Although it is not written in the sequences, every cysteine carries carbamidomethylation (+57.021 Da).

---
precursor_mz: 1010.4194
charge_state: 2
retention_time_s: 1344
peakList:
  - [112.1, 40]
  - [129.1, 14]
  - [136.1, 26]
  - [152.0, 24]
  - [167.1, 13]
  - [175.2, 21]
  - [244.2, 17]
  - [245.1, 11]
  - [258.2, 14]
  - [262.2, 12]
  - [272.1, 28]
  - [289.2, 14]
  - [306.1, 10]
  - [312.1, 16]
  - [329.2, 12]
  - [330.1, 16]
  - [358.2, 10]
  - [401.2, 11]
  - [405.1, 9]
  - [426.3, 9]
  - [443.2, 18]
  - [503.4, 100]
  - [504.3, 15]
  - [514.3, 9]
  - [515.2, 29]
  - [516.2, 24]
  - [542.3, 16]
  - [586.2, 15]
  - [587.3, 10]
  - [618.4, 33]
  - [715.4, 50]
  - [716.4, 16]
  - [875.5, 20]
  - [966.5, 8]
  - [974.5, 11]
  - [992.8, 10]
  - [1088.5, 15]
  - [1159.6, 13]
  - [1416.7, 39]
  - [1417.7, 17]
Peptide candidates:
- QCEDAPCANVCPN(+0.98)GAISR: 95%
Modified residues: deamidation on N13
Calculated mass: 2018.8244 Da
Mass error: -0.1 ppm
Share of listed intensity explained: 61%
Cleavages seen: 11 of 17
Protein: Electron transport protein HydN (hydN, P0AAK6)
Species: Escherichia coli
Measured neutral mass: 2018.824 Da
Residues whose order the peaks leave open: Q1-C2, E3-A5, P6-C7, G14-I16
Labelled peaks: y1 175.2, y2-H2O 244.2, y2 262.2, b2-NH3 272.1, b2 289.2, y3-NH3 358.2, b3-NH3 401.2, y5 503.4, y5+i 504.3, b4-H2O 515.2, b5-H2O 586.2, y6 618.4, y7 715.4, y7+i 716.4, y8 875.5, y9 974.5, y10 1088.5, y11 1159.6, y13 1416.7, y13+i 1417.7

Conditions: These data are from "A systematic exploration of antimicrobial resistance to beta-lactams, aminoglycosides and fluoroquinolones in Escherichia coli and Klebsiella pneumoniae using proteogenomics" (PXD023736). The analysed material came from Escherichia coli. Sample conditions: material: cell pellet; medium: Mueller-Hinton II broth; time: overnight culture. The enzyme used for digestion was trypsin. Run on Orbitrap Fusion Lumos, fragmented with HCD. Fragments were measured at unit resolution, so match them within 0.5 m/z.